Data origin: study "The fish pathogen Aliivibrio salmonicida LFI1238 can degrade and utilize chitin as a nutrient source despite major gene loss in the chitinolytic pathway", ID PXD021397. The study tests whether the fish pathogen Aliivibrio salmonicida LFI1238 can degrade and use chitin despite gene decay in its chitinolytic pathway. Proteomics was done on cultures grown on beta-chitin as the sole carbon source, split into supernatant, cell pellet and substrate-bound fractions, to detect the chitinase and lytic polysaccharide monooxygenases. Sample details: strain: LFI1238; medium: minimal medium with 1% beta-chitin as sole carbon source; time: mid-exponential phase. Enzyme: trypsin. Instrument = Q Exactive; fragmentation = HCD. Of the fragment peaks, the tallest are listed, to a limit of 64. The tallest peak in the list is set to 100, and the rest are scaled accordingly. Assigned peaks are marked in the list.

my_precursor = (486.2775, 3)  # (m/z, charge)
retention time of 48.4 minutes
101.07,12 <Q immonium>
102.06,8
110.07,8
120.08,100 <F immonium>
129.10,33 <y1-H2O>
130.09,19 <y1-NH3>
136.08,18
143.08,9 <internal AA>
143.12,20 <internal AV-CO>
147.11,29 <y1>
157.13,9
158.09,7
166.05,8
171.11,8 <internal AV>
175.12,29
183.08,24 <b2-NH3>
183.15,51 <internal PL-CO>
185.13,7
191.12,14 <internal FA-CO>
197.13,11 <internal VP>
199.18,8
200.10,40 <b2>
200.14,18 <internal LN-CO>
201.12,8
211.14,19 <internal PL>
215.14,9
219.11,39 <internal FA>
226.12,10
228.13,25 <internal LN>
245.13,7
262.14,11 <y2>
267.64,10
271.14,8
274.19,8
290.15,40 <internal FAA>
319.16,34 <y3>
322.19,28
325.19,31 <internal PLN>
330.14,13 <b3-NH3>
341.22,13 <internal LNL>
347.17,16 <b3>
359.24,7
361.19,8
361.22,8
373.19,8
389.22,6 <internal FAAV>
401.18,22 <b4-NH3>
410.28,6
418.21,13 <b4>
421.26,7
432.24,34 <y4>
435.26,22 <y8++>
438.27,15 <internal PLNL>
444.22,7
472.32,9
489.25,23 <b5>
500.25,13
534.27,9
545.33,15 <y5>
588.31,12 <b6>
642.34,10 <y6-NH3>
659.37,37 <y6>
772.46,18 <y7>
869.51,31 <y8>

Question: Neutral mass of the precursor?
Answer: 1455.811 Da, i.e. (m/z − 1.00728) × 3.

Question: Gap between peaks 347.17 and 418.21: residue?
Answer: A residue mass of 71.04, that of alanine (A), matches the observed gap of 71.04.

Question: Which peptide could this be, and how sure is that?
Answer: AQFAAVPLNLLGDK
How sure: almost certain

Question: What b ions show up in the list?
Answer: b2, b3, b4, b5 and b6.

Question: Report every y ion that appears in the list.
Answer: y1, y2, y3, y4, y5, y6, y7 and y8.

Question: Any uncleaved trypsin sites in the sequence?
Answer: Missed sites: 0.

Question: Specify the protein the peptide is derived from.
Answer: Phosphoserine aminotransferase (serC, B6EHR4), residues 78 to 91.